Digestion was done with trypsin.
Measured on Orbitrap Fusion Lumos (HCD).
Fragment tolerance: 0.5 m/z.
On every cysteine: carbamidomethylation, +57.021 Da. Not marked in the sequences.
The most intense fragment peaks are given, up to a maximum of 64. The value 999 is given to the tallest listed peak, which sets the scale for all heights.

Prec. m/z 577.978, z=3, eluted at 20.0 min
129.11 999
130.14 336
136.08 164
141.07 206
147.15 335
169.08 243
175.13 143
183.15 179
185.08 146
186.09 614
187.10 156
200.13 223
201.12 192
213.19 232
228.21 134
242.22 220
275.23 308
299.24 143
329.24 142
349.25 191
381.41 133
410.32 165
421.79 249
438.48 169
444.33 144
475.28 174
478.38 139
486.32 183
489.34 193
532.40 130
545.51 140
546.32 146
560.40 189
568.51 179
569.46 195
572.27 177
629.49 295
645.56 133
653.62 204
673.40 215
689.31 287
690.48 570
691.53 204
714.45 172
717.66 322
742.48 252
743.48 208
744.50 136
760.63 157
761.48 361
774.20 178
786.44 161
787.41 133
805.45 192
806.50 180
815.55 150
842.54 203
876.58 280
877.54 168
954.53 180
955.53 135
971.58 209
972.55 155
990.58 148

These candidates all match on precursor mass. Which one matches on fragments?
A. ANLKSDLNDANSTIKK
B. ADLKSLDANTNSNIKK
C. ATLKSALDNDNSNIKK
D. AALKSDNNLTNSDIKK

Option A. Matched b and y ions stand at 18 for A, 5 for B, 3 for C and 4 for D.

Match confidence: 0.99
Matched peaks: y1-H2O (129.11), y1 (147.15), b2-NH3 (169.08), b2 (186.09), y2 (275.23), b3 (299.24), y7++ (381.41), b4-NH3 (410.32), b9++ or a5 (486.32), y4 (489.34), precursor-H2O+++ (572.27), y12++ (653.62), y6 (690.48), y6 13C (691.53), a7 (714.45), y13++ (717.66), b7 (742.48), y7 (761.48), y14++ (774.20), y8 (876.58), y8 13C (877.54), b9 (971.58), b9 13C (972.55), y9 (990.58)